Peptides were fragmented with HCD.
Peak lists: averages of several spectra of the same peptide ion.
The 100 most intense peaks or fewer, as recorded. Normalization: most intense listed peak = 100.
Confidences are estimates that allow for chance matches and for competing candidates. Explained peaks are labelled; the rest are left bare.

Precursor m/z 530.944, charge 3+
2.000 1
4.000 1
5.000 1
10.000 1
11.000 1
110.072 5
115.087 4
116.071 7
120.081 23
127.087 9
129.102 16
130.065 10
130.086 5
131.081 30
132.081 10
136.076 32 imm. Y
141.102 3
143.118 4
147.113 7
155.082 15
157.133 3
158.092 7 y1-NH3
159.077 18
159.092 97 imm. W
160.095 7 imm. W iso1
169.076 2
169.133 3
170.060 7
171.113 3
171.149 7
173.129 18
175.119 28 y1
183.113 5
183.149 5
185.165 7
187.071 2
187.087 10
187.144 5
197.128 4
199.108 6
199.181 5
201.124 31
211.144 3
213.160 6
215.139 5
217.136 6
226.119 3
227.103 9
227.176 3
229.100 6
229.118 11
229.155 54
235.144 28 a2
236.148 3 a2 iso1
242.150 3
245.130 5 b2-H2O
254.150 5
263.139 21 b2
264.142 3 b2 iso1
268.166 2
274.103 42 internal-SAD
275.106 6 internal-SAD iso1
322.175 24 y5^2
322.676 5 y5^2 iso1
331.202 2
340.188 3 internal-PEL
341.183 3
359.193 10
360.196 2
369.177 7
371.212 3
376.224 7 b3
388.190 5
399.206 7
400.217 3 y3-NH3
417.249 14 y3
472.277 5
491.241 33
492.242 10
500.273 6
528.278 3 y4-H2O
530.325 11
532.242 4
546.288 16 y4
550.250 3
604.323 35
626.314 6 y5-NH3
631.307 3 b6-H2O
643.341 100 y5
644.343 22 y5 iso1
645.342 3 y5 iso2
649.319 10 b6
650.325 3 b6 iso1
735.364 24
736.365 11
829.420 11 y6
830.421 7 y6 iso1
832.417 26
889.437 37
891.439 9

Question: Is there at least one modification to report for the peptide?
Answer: None to report.

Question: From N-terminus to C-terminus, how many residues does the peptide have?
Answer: 13 amino acid residues.

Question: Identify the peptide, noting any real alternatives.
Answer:
1. YVLSADIWPELER - firm, 99%

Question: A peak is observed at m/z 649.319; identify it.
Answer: m/z 649.319 is assigned as b6, that is, the first 6 residues (YVLSAD), charge 1+.

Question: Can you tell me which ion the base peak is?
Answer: You are looking at y5 at m/z 643.341, which corresponds to the last 5 residues (PELER), charge 1+.

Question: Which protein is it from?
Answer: UTP--glucose-1-phosphate uridylyltransferase (galF, P0AAB6), residues 215 to 227.